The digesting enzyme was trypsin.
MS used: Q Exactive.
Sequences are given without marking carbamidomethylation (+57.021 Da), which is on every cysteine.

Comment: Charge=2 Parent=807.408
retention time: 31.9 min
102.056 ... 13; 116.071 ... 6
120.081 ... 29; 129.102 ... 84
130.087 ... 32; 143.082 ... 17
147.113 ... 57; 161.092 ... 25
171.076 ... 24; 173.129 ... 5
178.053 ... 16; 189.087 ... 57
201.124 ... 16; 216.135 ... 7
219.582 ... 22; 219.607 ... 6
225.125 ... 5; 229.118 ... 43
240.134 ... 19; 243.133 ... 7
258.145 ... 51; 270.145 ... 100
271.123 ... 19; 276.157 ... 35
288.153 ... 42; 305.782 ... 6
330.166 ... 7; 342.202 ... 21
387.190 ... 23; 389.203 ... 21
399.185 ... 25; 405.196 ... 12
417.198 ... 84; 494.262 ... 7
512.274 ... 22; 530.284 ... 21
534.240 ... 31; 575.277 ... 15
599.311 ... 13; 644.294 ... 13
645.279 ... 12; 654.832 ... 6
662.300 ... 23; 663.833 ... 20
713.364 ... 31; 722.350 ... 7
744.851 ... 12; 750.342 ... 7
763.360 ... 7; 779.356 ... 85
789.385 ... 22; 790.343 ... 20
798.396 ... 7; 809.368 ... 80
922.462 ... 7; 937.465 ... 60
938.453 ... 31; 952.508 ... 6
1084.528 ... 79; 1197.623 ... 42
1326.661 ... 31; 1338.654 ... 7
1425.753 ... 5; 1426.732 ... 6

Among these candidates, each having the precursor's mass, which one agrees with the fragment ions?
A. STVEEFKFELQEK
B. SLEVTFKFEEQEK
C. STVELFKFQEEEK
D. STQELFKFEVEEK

STVELFKFQEEEK (C). Tally of matched b and y ions: 12 for A, 11 for B, 19 for C and 7 for D.

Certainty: 0.99
Fragment matches: 270.145: b3-H2O | 417.198: b4 | 129.102: y1-H2O | 809.368: y6 | 1084.528: y8 | 937.465: y7 | 147.113: y1 | 189.087: b2 | 258.145: y2-H2O | 229.118: internal-VE | 288.153: b3 | 1197.623: y9 | 276.157: y2 | 130.087: y1-NH3 | 1326.661: y10 | 534.240: y4 | 713.364: y11 2+ | 120.081: immonium F | 399.185: b4-H2O | 161.092: a2 | 171.076: b2-H2O | 387.190: y3-H2O | 662.300: y5 | 512.274: b5-H2O | 342.202: internal-VEL | 530.284: b5 | 389.203: a4 | 663.833: y10 2+ | 201.124: internal-TV | 599.311: y9 2+ | 102.056: immonium E | 644.294: y5-H2O | 405.196: y3 | 645.279: y5-NH3 | 330.166: internal-TVE | 798.396: precursor-H2O 2+ | 1338.654: b11 | 243.133: internal-EL | 952.508: b8 | 654.832: y10-H2O 2+ | 225.125: internal-EL-H2O | 173.129: internal-TV-CO